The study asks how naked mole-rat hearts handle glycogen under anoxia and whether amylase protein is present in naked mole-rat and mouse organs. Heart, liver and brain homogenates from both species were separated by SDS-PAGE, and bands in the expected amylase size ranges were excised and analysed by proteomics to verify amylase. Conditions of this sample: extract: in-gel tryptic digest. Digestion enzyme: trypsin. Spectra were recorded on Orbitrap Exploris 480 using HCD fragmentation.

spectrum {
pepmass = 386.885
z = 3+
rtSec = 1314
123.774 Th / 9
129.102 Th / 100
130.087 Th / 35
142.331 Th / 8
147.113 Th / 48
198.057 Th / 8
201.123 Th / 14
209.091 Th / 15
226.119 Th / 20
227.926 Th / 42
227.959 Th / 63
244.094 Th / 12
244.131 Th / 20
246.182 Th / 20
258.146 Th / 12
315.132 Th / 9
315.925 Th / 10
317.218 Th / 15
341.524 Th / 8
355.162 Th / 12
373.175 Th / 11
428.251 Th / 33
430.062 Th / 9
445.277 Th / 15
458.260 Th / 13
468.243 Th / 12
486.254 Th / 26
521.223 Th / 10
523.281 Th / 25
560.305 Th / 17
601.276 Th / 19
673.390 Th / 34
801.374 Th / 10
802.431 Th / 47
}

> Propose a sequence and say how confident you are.
LDKELDQAVK
Match confidence: 99%

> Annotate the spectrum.
* 147.113 = y(1)
* 246.182 = y(2)
* 317.218 = y(3)
* 445.277 = y(4)
* 560.305 = y(5)
* 673.390 = y(6)
* 802.431 = y(7)
* 523.281 = y(9)^2+
* 486.254 = b(4)
* 129.102 = y(1)-H2O
* 130.087 = y(1)-NH3
* 428.251 = y(4)-NH3
* 468.243 = b(4)-H2O
* 201.123 = a(2)
* 458.260 = a(4)
* 244.094 = DQ internal
* 244.131 = DK internal
* 258.146 = KE internal
* 315.132 = DQA internal
* 355.162 = DKE-H2O internal
* 373.175 = DKE internal

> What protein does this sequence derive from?
Tetratricopeptide repeat protein 38 (Ttc38, A0AAX6T164, Heterocephalus glaber), residues 85 to 94.